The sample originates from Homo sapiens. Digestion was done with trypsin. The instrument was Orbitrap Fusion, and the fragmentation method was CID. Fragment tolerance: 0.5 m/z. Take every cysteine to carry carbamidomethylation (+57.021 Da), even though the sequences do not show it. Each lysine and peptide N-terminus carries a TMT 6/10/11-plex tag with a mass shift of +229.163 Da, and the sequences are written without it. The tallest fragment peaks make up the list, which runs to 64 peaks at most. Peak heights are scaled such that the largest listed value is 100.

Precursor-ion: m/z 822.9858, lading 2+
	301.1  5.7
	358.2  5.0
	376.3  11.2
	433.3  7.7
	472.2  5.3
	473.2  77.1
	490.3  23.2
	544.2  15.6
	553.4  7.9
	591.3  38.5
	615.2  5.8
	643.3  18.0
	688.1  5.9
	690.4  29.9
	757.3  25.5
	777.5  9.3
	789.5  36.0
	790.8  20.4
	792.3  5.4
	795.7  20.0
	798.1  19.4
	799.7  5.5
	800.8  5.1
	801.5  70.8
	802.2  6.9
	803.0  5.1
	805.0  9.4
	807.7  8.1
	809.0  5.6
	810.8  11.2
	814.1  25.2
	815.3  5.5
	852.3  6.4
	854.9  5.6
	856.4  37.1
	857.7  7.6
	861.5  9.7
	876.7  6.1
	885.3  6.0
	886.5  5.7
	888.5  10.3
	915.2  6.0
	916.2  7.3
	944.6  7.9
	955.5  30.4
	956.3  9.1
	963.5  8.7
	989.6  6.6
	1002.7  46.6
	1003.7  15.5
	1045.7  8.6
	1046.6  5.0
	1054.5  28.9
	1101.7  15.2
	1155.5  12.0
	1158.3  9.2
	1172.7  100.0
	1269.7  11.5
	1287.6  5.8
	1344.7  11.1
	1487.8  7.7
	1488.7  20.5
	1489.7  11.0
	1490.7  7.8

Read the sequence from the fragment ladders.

Charge 2+ and m/z 822.9858 put the neutral mass of the precursor at 1643.957 Da.

y ions: C-terminus first, starting mass water plus a proton (19.018):
y1 376.3: +357.3 = K(+229.16)
y2 433.3: +57.0 = G
y3 490.3: +57.0 = G
y4 591.3: +101.0 = T
y5 690.4: +99.1 = V
y6 789.5: +99.1 = V
y7 888.5: +99.0 = V
y8 1002.7: +114.2 = N
y9 1101.7: +99.0 = V
y10 1172.7: +71.0 = A
y11 1287.6: +114.9 = D
y12 1344.7: +57.1 = G
What is left from the last y ion to MH+: 300.3 = A with the terminal +229.16

The b-ion series, read from the N-terminus, with a start of 1.007 (one proton):
b1 301.1: +300.1 = A with the terminal +229.16
b3 473.2: +172.1 = a gap that may be A + T, or D + G (this step gives no order)
b4 544.2: +71.0 = A
b5 643.3: +99.1 = V
b6 757.3: +114.0 = N
b7 856.4: +99.1 = V
b8 955.5: +99.1 = V
b9 1054.5: +99.0 = V
b10 1155.5: +101.0 = T
b ion 1269.7: +114.2 = possibly N, or G + G
Remainder from the last b ion to MH+ minus water: 357.3 = K(+229.16)

Matched peptide: AGDAVNVVVTGGK. Calculated mass: 1643.961 Da.

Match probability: 99%
Labelled peaks: b1 at 301.1; y1 at 376.3; y2 at 433.3; b3 at 473.2; y3 at 490.3; b4 at 544.2; y4 at 591.3; a5 at 615.2; b5 at 643.3; y5 at 690.4; b6 at 757.3; y6 at 789.5; prec-H2O(2+) at 814.1; b7 at 856.4; y7 at 888.5; b8 at 955.5; b8+i at 956.3; y8 at 1002.7; y8+i at 1003.7; b9 at 1054.5; y9 at 1101.7; b10 at 1155.5; y10 at 1172.7; b12 at 1269.7; y11 at 1287.6; y12 at 1344.7